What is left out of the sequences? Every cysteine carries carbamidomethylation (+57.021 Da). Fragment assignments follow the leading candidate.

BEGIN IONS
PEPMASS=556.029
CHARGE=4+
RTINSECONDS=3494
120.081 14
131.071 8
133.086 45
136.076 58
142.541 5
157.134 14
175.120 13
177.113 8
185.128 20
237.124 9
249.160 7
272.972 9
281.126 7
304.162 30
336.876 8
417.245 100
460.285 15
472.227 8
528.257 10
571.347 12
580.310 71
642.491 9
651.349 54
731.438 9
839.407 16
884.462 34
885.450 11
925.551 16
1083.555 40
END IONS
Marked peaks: 175.12 is y1 | 304.16 is y2 | 417.25 is y3 | 580.31 is y4 | 651.35 is y5 | 839.41 is y7 | 884.46 is b8 | 1083.56 is b10 | 157.13 is int. IA-CO | 185.13 is int. IA | 136.08 is imm(Y)
Sequence: LPQLVDM(ox)AAQIADGMAYIER - 90%
Chemical formula: C96H157N25O31S2
Share of listed intensity explained: 68%
Bond coverage: 8 of 19
Measured neutral mass: 2220.087 Da

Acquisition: Origin (species): Homo sapiens. The digest was prepared with trypsin. Fragmentation used: HCD.